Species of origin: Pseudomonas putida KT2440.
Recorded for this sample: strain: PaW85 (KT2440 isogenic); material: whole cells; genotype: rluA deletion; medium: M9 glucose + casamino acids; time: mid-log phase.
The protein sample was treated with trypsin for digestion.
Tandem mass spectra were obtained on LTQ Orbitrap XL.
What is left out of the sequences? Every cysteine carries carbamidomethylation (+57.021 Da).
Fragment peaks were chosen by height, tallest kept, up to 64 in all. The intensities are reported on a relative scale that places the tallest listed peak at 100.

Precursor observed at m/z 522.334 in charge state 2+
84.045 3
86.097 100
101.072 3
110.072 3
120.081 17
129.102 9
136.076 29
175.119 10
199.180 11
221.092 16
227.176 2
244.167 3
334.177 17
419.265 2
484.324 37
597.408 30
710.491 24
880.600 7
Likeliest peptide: YGLIIPVLR
Posterior probability: 0.50
Other candidates: YGLLIPVLR, probability 0.50
Observed mass: 1042.653 Da
Labelled peaks, taking the likeliest candidate:
Imm-L/I 86.097
Imm-Y 136.076
y1 175.119
internal LI-CO 199.180
b2 221.092
internal LI 227.176
b3 334.177
y4 484.324
y5 597.408
y6 710.491
y8 880.600